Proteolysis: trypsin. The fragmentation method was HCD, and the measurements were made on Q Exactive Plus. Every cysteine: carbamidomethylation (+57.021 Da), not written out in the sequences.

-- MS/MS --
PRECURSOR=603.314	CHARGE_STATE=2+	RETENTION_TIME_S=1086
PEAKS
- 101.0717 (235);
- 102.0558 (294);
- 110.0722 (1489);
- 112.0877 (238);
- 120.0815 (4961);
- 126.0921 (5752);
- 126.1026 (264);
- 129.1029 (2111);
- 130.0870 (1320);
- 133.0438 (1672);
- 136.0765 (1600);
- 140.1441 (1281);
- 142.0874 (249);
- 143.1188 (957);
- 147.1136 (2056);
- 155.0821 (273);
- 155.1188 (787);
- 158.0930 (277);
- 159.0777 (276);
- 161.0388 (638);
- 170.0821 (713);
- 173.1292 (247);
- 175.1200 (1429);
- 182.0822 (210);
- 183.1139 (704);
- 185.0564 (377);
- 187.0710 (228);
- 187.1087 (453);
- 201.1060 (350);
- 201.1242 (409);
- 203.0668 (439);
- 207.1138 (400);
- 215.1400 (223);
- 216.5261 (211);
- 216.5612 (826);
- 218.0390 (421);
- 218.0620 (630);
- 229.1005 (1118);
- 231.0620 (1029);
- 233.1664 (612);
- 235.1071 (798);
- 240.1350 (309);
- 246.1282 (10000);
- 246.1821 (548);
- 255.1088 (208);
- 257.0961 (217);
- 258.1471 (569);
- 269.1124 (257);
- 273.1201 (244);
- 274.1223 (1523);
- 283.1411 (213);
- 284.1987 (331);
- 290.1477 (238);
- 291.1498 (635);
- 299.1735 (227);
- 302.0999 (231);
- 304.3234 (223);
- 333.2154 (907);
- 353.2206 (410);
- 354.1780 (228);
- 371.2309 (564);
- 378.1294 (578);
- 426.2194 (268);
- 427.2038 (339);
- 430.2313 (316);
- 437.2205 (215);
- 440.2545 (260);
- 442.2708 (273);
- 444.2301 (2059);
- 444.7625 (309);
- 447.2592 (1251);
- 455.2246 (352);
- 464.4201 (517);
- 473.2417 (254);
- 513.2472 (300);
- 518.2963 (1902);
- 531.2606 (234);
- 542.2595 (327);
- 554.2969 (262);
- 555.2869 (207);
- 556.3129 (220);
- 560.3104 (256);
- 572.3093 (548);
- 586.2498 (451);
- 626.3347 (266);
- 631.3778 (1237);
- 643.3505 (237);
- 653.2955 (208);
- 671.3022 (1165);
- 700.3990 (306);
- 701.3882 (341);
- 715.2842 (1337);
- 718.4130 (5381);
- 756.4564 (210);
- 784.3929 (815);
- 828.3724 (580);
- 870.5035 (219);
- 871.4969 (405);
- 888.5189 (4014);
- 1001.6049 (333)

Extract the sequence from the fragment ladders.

Neutral mass 1204.613 Da (precursor m/z 603.314, 2+).

Stepping through the y ions from the C-terminus, beginning from water plus a proton (19.018):
y1 147.1136: +128.0958 = K
y2 246.1821: +99.0685 = V
y3 333.2154: +87.0333 = S
y4 447.2592: +114.0438 = N
y5 518.2963: +71.0371 = A
y6 631.3778: +113.0815 = L/I
y7 718.4130: +87.0352 = S
The whole peptide (MH+) lies 487.21 above the last y ion, matching residues not identified by this step

From these steps alone: [487.21]SLANSVK. Any L could be I.

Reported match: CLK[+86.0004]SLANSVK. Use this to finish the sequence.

- C[+57.0215]LK[+86.0004]: calculated 487.210, observed 487.21
The peptide's calculated mass is 1204.612 Da.

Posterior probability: 99%
Annotated peaks: y1-H2O at 129.1029 | y1-NH3 at 130.0870 | a1 at 133.0438 | y1 at 147.1136 | a2 at 246.1282 | y2 at 246.1821 | int. ANS-H2O at 255.1088 | int. ANS at 273.1201 | b2 at 274.1223 | int. LAN at 299.1735 | y3 at 333.2154 | y4-NH3 at 430.2313 | y4 at 447.2592 | y5 at 518.2963 | y6 at 631.3778 | y7-H2O at 700.3990 | y7-NH3 at 701.3882 | y7 at 718.4130